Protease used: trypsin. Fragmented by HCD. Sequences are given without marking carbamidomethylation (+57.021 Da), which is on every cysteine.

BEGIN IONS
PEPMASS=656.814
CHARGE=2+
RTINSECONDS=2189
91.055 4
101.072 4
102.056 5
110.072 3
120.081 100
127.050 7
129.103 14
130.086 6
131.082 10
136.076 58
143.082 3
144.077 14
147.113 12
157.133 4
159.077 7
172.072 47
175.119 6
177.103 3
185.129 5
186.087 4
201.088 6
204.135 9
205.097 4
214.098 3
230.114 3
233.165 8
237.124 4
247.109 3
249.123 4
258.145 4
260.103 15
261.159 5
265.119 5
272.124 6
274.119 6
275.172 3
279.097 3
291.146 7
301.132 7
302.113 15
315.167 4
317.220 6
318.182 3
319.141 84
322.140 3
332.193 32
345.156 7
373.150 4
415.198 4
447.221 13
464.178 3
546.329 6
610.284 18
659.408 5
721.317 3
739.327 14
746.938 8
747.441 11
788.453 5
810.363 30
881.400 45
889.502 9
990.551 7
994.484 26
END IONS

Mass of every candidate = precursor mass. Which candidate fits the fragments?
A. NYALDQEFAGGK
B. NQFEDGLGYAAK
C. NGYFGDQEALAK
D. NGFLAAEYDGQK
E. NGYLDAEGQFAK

D fits best. For the b and y ions, the match counts are 4 for A, 1 for B, 2 for C, 11 for D and 2 for E.

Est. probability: 0.99
Peak annotations: 120.08 -> imm(F), 319.14 -> b3, 136.08 -> imm(Y), 172.07 -> b2, 881.40 -> y8, 332.19 -> y3, 810.36 -> y7, 994.48 -> y9, 610.28 -> y5, 302.11 -> b3-NH3, 739.33 -> y6, 129.10 -> y1-H2O, 144.08 -> a2, 447.22 -> y4, 147.11 -> y1, 233.17 -> int. FL-CO, 301.13 -> b3-H2O, 291.15 -> a3, 130.09 -> y1-NH3, 272.12 -> int. AAE, 201.09 -> int. AE, 261.16 -> int. FL, 102.06 -> imm(E), 185.13 -> int. LA, 205.10 -> int. GF, 258.15 -> y2-NH3, 101.07 -> imm(Q), 415.20 -> b4-NH3, 157.13 -> int. LA-CO, 186.09 -> int. GQ, 315.17 -> y3-NH3, 279.10 -> int. YD, 143.08 -> int. AA, 275.17 -> y2, 177.10 -> int. GF-CO, 721.32 -> y6-H2O, 318.18 -> int. GFL, 464.18 -> int. YDGQ
Probably mixed in: SAYTTEITQIGK/2 at m/z 656.34, with 159.08 -> b2, 204.14 -> y2, 317.22 -> y3, 322.14 -> b3, 546.33 -> y5, 659.41 -> y6, 788.45 -> y7, 889.50 -> y8, 990.55 -> y9